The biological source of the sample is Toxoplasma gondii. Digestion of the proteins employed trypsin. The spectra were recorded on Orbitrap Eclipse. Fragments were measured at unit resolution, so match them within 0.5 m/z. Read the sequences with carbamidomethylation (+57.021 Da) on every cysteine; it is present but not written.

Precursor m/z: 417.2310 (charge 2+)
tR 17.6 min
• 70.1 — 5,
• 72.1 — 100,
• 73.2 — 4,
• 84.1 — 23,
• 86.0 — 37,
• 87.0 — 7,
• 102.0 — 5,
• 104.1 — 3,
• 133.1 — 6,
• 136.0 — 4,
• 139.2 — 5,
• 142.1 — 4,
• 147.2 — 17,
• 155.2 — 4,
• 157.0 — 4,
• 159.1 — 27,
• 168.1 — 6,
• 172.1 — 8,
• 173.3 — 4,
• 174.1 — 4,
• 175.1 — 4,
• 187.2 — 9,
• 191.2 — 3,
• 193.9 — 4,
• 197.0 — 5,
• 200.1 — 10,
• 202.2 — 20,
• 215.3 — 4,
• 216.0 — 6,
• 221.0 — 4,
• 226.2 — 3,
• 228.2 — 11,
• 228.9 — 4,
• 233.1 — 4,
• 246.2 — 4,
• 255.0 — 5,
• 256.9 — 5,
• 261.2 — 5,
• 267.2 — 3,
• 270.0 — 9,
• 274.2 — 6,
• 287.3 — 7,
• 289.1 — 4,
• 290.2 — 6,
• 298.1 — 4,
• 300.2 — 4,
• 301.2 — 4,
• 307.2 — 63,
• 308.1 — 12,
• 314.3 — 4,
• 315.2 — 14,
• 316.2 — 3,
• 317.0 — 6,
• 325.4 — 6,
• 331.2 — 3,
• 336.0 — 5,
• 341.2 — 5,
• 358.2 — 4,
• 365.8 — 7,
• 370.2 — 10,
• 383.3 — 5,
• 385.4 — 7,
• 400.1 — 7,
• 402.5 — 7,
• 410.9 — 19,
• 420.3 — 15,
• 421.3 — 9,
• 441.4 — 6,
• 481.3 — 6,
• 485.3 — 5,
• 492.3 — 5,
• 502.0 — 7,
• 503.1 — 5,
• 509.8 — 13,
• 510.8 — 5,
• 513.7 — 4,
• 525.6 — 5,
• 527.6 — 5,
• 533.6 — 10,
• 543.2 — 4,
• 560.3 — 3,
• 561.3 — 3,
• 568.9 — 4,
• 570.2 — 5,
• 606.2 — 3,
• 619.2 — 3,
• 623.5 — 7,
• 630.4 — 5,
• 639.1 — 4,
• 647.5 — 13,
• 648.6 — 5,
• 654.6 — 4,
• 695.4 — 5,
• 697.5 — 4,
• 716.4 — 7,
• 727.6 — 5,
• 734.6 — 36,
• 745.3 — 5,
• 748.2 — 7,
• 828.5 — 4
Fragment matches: 147.2: y1+, 307.2: y2+, 420.3: y3+, 533.6: y4+, 647.5: y5+, 734.6: y6+, 187.2: b2+, 159.1: a2+, 86.0: immonium L/I, 648.6: y5+ 13C
Call: VSNLICK (near certain)
Mods: only the fixed ones
Monoisotopic mass: 832.4477 Da
Precursor mass error: -0.3 ppm
Matched intensity: 27%
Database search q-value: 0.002
Protein: Ribosomal protein RPS18 (RPS18, A0A125YQU0)
Residues: 42-48
Protein's organism: Toxoplasma gondii
Neutral mass: 832.447 Da